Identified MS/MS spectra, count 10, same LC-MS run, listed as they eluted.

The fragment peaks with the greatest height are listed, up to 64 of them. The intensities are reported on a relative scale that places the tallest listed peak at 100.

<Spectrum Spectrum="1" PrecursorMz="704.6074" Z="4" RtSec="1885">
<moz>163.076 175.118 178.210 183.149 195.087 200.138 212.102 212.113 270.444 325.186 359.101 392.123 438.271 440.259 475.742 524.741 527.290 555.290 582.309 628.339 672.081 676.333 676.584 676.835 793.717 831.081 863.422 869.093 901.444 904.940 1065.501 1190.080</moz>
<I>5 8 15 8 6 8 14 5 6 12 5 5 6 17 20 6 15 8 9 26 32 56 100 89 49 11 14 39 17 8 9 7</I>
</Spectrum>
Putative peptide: LPNLTQGQRVDAADLSADGHQTSPPAR
Certainty: 90%
Formula: C117H191N39O42
Precursor mass error: -0.1 ppm
Source protein: DNA topoisomerase 1 (topA, A0R5D9)
Species: Mycolicibacterium smegmatis
Ion assignments: 175.118 y1; 440.259 y4; 527.290 y5; 628.339 y6; 475.742 y9 2+; 1065.501 y10; 831.081 y24 3+; 869.093 y25 3+; 901.444 y26 3+; 676.333 y26 4+; 325.186 b3; 438.271 b4; 524.741 y10-NH3 2+; 183.149 a2; 676.584 y26 4+ isotope; 676.835 y26 4+ 2nd isotope

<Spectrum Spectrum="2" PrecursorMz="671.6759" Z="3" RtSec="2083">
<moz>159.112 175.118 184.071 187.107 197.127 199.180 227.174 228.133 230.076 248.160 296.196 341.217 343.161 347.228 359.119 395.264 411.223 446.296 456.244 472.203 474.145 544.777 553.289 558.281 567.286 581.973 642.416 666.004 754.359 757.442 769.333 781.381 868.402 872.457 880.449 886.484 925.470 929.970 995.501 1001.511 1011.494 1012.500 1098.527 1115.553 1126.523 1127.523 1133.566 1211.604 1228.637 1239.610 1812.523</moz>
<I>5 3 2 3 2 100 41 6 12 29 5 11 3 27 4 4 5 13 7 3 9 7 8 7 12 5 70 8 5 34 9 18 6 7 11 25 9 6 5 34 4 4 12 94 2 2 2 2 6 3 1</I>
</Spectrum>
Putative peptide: GPDGTLIRDAHVETSAFAR
Certainty: 90%
Formula: C86H137N27O29
Precursor mass error: -0.8 ppm
Source protein: DNA-directed RNA polymerase subunit beta' (rpoC, A0QS66)
Species: Mycolicibacterium smegmatis
Ion assignments: 175.118 y1; 781.381 y7; 880.449 y8; 544.777 y10 2+; 872.457 y16 2+; 581.973 y16 3+; 929.970 y17 2+; 925.470 b9; 1133.566 b11; 567.286 b11 2+; 1115.553 b11-H2O; 558.281 b11-H2O 2+; 666.004 prec-NH3 3+

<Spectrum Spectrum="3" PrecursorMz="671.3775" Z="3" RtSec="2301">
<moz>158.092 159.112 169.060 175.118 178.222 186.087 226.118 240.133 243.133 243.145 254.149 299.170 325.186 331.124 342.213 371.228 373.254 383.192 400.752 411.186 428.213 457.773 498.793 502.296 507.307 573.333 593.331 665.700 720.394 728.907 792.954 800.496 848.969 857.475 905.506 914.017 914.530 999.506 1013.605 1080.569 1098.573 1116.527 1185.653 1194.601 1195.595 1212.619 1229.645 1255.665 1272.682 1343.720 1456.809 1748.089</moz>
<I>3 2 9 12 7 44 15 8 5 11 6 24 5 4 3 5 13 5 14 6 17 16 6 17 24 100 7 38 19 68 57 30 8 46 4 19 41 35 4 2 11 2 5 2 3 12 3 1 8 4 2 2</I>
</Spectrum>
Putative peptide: ANLEKLASGDVNKVAEVVR
Certainty: 99%
Formula: C86H150N26O29
Precursor mass error: +2.2 ppm
Source protein: RNA polymerase-binding transcription factor CarD (carD, A0R561)
Species: Mycolicibacterium smegmatis
Ion assignments: 175.118 y1; 373.254 y3; 502.296 y4; 573.333 y5; 800.496 y7; 400.752 y7 2+; 914.530 y8; 457.773 y8 2+; 1013.605 y9; 507.307 y9 2+; 1185.653 y11; 593.331 y11 2+; 1272.682 y12; 1343.720 y13; 1456.809 y14; 728.907 y14 2+; 792.954 y15 2+; 857.475 y16 2+; 914.017 y17 2+; 186.087 b2; 299.170 b3; 428.213 b4; 999.506 b10; 1098.573 b11; 1212.619 b12; 720.394 b14 2+; 498.793 y9-NH3 2+; 1255.665 y12-NH3; 848.969 y16-NH3 2+; 905.506 y17-NH3 2+; 169.060 b2-NH3; 411.186 b4-NH3; 1080.569 b11-H2O; 1194.601 b12-H2O; 1195.595 b12-NH3; 158.092 a2; 665.700 prec-NH3 3+; 243.133 int(LE); 243.145 int(NK); 331.124 int(ASGD); 342.213 int(VNK); 371.228 int(LEK)

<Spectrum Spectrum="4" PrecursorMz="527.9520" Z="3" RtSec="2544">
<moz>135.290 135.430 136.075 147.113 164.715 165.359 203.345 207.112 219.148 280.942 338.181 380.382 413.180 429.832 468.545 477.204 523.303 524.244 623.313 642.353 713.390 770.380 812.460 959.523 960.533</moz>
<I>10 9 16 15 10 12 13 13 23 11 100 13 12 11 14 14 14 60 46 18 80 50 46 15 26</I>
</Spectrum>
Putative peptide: LRGDTVAVFVADYR
Certainty: 90%
Formula: C71H112N20O21
Precursor mass error: +1.9 ppm
Ion assignments: 338.181 y2; 524.244 y4; 623.313 y5; 770.380 y6; 642.353 b6; 713.390 b7; 812.460 b8; 959.523 b9; 136.075 imm(Y)

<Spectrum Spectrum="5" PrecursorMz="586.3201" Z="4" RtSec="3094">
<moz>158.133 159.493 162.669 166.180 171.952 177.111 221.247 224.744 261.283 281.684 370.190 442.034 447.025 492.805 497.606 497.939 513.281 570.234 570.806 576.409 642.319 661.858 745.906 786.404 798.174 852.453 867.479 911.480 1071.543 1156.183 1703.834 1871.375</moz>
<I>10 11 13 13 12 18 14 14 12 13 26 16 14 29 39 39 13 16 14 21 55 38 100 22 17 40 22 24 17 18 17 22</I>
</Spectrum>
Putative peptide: LRGDAEPIPADVLQALHTAAQR
Certainty: 90%
Formula: C101H168N32O32
Precursor mass error: +0.4 ppm
Source protein: ThiF family protein (MSMEG_2198, A0QUG4)
Species: Mycolicibacterium smegmatis
Ion assignments: 867.479 y8; 661.858 y12 2+; 745.906 y14 2+; 497.606 y14 3+; 513.281 b5; 642.319 b6; 370.190 b7 2+; 852.453 b8; 497.939 y14 3+ isotope

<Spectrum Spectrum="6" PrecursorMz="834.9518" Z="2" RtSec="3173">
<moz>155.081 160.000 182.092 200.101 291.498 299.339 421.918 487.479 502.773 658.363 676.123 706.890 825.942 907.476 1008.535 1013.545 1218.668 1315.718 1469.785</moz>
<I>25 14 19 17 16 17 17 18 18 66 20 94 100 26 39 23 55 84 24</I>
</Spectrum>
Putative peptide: QAGPPPITVVELYER
Certainty: 90%
Formula: C76H121N19O23
Precursor mass error: +0.5 ppm
Source protein: ATP-dependent DNA helicase RecG (recG, A0QV05)
Species: Mycolicibacterium smegmatis
Ion assignments: 907.476 y7; 1008.535 y8; 1218.668 y10; 1315.718 y11; 658.363 y11 2+; 706.890 y12 2+; 1469.785 y13; 200.101 b2; 182.092 b2-H2O; 825.942 prec-H2O 2+; 155.081 int(GP)

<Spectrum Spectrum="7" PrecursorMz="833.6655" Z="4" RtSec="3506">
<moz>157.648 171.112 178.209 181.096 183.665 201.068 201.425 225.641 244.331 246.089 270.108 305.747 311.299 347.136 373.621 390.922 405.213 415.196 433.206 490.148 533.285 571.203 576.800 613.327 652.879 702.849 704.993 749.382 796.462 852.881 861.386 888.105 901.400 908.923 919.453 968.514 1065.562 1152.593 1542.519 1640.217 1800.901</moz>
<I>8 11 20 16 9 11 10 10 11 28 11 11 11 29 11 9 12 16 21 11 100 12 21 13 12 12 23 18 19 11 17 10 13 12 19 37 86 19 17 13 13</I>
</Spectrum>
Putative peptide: MNTLDFVDQASLRDDIPTFSPGDTVNVHVK
Certainty: 90%
Formula: C145H227N39O49S
Precursor mass error: +4.1 ppm
Source protein: Large ribosomal subunit protein bL19 (rplS, A0QV42)
Species: Mycolicibacterium smegmatis
Ion assignments: 796.462 y7; 968.514 y9; 1065.562 y10; 533.285 y10 2+; 1152.593 y11; 576.800 y11 2+; 749.382 y14 2+; 246.089 b2; 347.136 b3; 861.386 b15 2+; 852.881 b15-NH3 2+; 908.923 b16-H2O 2+; 270.108 int(PGD); 433.206 int(PTFS)

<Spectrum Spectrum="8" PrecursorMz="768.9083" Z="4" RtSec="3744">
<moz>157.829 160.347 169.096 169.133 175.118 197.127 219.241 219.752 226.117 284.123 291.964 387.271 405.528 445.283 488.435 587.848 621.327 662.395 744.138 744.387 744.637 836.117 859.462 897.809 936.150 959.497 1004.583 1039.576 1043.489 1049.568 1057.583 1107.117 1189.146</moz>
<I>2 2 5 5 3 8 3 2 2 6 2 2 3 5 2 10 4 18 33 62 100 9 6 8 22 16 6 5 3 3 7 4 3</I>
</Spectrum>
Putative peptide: VPADNAEYVGVRDVVGQEGLDKVFQVLR
Certainty: 90%
Formula: C136H218N38O43
Precursor mass error: +0.0 ppm
Source protein: RNA polymerase-binding transcription factor CarD (carD, A0R561)
Species: Mycolicibacterium smegmatis
Ion assignments: 175.118 y1; 387.271 y3; 662.395 y5; 445.283 y7 2+; 1004.583 y8; 587.848 y10 2+; 1057.583 y19 2+; 1107.117 y20 2+; 859.462 y23 3+; 959.497 y26 3+; 744.138 y27 4+; 197.127 b2; 169.133 a2; 284.123 int(PAD); 744.387 y27 4+ isotope; 744.637 y27 4+ 2nd isotope

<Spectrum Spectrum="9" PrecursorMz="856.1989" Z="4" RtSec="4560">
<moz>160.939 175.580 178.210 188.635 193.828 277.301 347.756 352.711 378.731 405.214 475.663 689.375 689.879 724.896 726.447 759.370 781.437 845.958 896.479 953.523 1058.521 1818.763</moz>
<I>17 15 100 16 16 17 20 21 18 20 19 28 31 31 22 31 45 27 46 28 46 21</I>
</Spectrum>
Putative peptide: VEAARPYAAEITNMLTELAGASALDHPLLVER
Certainty: 90%
Formula: C150H245N41O48S
Precursor mass error: -1.4 ppm
Source protein: ATP synthase gamma chain (atpG, A0R201)
Species: Mycolicibacterium smegmatis
Ion assignments: 726.447 y6; 689.375 y13 2+; 724.896 y14 2+; 781.437 y15 2+; 845.958 y16 2+; 896.479 y17 2+; 1058.521 b10; 759.370 b14 2+; 689.879 y13 2+ isotope

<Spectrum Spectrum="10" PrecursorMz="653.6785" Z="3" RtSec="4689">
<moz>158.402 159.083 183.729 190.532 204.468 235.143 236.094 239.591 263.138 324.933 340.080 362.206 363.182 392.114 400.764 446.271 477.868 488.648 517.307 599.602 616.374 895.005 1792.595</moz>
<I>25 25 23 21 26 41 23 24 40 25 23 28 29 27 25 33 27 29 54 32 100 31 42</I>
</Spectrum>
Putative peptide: VYVLESVYDQFVAATVR
Certainty: 90%
Formula: C91H139N21O27
Precursor mass error: -0.6 ppm
Source protein: Aldehyde dehydrogenase (MSMEG_0889, A0QQV4)
Species: Mycolicibacterium smegmatis
Ion assignments: 446.271 y4; 517.307 y5; 616.374 y6; 263.138 b2; 362.206 b3; 235.143 a2

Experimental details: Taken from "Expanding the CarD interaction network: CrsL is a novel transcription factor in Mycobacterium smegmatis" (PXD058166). The sample was sourced from Mycolicibacterium smegmatis. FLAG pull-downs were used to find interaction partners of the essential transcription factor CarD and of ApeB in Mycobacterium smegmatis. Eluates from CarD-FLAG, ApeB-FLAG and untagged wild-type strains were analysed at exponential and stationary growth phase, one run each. Peptides were produced with trypsin as the protease. Fragmentation was carried out by HCD, with Orbitrap Fusion Lumos as the instrument.